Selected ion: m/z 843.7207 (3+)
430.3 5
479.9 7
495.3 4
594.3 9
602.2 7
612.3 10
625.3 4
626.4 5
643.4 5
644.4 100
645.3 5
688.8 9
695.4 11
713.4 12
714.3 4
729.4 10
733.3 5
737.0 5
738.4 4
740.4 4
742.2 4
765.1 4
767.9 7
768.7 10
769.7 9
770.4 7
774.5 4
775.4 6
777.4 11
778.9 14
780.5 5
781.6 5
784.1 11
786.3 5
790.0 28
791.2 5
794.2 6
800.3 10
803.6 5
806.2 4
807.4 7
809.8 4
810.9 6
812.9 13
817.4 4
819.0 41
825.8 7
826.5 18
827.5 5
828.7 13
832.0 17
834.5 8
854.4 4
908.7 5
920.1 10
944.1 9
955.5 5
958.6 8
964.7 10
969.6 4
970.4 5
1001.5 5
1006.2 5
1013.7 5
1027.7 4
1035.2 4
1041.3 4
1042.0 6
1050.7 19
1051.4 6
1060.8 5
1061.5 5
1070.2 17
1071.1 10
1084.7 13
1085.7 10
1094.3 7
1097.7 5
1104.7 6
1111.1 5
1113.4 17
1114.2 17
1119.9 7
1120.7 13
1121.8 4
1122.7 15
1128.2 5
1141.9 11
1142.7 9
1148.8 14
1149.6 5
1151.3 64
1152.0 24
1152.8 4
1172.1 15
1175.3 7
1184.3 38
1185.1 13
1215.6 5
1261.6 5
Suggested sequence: GTKIKDAMICAGASGVSSCM(ox)GDSGGPL
Estimated probability: 70%
Other contenders: GTKIKDAM(ox)ICAGASGVSSCMGDSGGPL (confidence 15%); another sequence or form (confidence 15%)
Localization is not certain.
Protein: Chymotrypsinogen A (P00766) | Protein's organism: Bos taurus | Precursor neutral mass: 2528.140 Da
Annotation (first sequence): {"430.3": "y5", "602.2": "y7", "643.4": "b6", "958.6": "b9", "964.7": "b20^2", "1050.7": "b22^2", "1122.7": "b24^2", "1151.3": "b25^2", "800.3": "b26^3"}

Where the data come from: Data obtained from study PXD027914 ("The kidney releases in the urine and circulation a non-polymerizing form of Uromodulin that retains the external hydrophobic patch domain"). This one is from Homo sapiens. Sample details: method: Orbitrap Fusion Lumos, chymotrypsin digest, CID. The protein sample was treated with chymotrypsin for digestion. How were the ions fragmented? By CID. Expect fragment mass errors of up to 0.5 m/z.